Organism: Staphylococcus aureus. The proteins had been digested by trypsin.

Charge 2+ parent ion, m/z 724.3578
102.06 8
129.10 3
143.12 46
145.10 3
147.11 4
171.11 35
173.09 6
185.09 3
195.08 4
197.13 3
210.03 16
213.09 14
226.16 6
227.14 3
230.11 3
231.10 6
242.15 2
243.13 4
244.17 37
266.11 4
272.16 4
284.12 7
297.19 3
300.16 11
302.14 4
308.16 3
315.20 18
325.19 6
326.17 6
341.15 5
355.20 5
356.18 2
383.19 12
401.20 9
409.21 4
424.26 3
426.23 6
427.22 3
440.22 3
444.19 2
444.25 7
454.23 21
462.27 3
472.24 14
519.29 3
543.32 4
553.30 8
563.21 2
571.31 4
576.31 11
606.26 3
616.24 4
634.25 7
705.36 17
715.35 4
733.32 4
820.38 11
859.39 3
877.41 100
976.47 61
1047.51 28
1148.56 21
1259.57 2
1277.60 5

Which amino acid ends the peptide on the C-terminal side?
It is lysine (K).

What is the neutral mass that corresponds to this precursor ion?
The m/z less the proton mass (1.00728), all multiplied by 2, is 1446.701 Da.

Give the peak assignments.
imm E at 102.06; y1-H2O at 129.10; a2 at 143.12; internal TA-CO at 145.10; y1 at 147.11; b2 at 171.11; internal TA at 173.09; internal ET-H2O at 213.09; y2-H2O at 226.16; y2-NH3 at 227.14; internal ET at 231.10; internal LE at 243.13; y2 at 244.17; a3 at 272.16; internal ETA-H2O at 284.12; y3-H2O at 297.19; b3 at 300.16; internal ETA at 302.14; y3 at 315.20; b4-H2O at 383.19; b4 at 401.20; a5 at 444.25; b5-H2O at 454.23; y4 at 462.27; b5 at 472.24; y5 at 519.29; b6-H2O at 553.30; b6 at 571.31; y6 at 576.31; y7 at 705.36; prec-H2O(2+) at 715.35; y8 at 820.38; y9-H2O at 859.39; y9 at 877.41; y10 at 976.47; y11 at 1047.51; y12 at 1148.56; y13 at 1277.60

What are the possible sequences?
1. GLETAVGDEGGFAPK (confident)

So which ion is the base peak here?
Peak m/z 877.41 -> y9: the last 9 residues (GDEGGFAPK), charge 1+.

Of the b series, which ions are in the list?
b2, b3, b4, b5 and b6.